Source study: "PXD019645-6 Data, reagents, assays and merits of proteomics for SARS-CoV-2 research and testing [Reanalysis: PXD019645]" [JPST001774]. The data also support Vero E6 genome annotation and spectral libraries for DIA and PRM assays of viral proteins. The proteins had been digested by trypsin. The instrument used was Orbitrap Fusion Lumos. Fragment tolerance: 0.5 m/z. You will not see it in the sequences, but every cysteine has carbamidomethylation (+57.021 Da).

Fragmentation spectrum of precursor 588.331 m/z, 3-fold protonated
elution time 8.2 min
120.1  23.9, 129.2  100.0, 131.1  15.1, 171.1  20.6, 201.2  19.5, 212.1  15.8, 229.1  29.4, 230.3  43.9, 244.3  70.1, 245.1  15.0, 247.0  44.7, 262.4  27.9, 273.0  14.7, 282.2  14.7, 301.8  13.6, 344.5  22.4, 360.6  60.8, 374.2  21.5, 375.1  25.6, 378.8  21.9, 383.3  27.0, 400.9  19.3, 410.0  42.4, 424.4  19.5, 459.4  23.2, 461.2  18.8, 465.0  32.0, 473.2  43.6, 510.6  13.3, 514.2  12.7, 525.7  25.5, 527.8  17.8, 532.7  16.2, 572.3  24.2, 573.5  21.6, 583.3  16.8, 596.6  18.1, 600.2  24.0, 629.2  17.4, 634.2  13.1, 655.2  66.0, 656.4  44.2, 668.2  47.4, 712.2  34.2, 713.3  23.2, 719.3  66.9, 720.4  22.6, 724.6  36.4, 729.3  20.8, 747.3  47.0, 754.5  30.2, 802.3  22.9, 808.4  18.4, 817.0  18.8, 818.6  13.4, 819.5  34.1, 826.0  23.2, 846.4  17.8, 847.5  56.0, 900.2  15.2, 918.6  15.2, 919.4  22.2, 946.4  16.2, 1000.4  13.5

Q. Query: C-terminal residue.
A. Lysine [K].

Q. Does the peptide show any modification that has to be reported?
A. Yes: oxidation on M10.

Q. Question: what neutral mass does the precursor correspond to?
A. 1761.971 Da, i.e. (m/z − 1.00728) × 3.

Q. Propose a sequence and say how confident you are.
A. IDEKNFVVVM(ox)VTKPK [0.99]

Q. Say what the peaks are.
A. 120.1 immonium F, 129.2 y1-H2O, 201.2 a2, 229.1 b2, 244.3 y2, 374.2 b6++, 410.0 y7++, 459.4 y8++, 473.2 y4 or b8++, 572.3 y5, 583.3 b5-NH3, 596.6 b10++, 600.2 b5, 719.3 y6, 720.4 y6 M+1, 729.3 b6-H2O, 747.3 b6, 818.6 y7, 846.4 b7

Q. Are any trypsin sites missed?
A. 1 skipped, after K4.

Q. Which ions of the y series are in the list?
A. y2, y5, y6, y7 and y8.